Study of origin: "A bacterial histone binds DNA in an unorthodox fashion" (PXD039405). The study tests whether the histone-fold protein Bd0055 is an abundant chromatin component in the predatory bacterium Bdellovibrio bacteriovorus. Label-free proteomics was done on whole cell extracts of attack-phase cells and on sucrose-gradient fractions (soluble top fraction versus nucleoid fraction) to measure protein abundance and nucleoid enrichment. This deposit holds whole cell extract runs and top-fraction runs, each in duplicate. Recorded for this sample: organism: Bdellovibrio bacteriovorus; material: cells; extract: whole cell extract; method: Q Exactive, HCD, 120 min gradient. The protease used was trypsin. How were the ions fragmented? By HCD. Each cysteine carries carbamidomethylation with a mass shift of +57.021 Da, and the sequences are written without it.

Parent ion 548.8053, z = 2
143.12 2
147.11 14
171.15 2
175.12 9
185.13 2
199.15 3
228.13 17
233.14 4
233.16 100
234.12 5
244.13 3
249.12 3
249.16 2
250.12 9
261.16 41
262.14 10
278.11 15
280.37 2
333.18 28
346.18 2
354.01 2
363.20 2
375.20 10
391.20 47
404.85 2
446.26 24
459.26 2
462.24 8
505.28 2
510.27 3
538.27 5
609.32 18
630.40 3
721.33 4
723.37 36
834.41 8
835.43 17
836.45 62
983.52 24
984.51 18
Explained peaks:
147.11: y_1
185.13: int. IA
228.13: int. IN
233.16: a_2
244.13: y_2-H2O
250.12: int. NY-CO
261.16: b_2
262.14: y_2
278.11: int. NY
333.18: y_3
375.20: int. FIN
391.20: int. INY
446.26: y_4
462.24: int. NYIA
538.27: int. FINY
609.32: y_5
723.37: y_6
836.45: y_7
983.52: y_8
Possible identities:
1. IFINYIADK [almost certain]
Mods: none | Error: -0.4 ppm | Share of listed intensity explained: 83% | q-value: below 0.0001 | Species: Bdellovibrio bacteriovorus | Residues the ladder does not order: none